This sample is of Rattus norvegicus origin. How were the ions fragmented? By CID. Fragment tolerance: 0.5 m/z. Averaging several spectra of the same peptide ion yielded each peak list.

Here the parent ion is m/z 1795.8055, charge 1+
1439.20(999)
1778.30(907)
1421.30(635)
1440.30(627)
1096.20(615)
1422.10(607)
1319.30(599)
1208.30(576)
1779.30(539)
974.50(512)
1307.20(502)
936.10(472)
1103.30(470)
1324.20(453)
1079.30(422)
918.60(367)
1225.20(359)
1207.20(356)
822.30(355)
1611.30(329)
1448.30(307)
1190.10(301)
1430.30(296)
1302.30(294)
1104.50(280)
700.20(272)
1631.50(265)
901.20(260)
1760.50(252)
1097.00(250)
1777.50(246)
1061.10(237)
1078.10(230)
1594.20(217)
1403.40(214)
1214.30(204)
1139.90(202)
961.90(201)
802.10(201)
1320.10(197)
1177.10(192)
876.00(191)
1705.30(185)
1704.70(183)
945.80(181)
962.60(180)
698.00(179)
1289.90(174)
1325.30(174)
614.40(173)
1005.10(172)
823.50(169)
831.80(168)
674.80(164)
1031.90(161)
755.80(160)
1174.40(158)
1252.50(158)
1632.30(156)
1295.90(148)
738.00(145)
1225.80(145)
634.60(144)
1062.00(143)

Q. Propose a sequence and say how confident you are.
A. ALYESEENC(+57.02)EVDPIK (0.99)

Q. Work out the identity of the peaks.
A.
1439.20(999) b12
1778.30(907) unknown
1421.30(635) b12-H2O
1440.30(627) b12 13C
1096.20(615) b9
1422.10(607) unknown
1319.30(599) y11
1208.30(576) unknown
1779.30(539) unknown
974.50(512) unknown
1307.20(502) unknown
936.10(472) b8
1103.30(470) y9
1324.20(453) b11
1079.30(422) unknown
918.60(367) unknown
1225.20(359) b10
1207.20(356) b10-H2O
822.30(355) b7
1611.30(329) y13
1448.30(307) y12
1190.10(301) unknown
1430.30(296) y12-H2O
1302.30(294) y11-NH3
1104.50(280) y9 13C
700.20(272) y6
1631.50(265) b14-H2O
901.20(260) unknown
1760.50(252) unknown
1097.00(250) b9 13C
1777.50(246) parent-H2O
1061.10(237) unknown
1078.10(230) b9-H2O
1594.20(217) unknown
1403.40(214) unknown
1214.30(204) y10-H2O
1139.90(202) unknown
961.90(201) unknown
802.10(201) unknown
1320.10(197) unknown
1177.10(192) unknown
876.00(191) unknown
1705.30(185) unknown
1704.70(183) unknown
945.80(181) unknown
962.60(180) unknown
698.00(179) unknown
1289.90(174) unknown
1325.30(174) b11 13C
614.40(173) unknown
1005.10(172) unknown
823.50(169) unknown
831.80(168) unknown
674.80(164) unknown
1031.90(161) unknown
755.80(160) unknown
1174.40(158) unknown
1252.50(158) unknown
1632.30(156) b14-H2O 13C
1295.90(148) unknown
738.00(145) unknown
1225.80(145) unknown
634.60(144) unknown
1062.00(143) unknown

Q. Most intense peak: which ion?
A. The ion b12 gives the peak at m/z 1439.20; it corresponds to the first 12 residues (ALYESEENCEVD), charge 1+.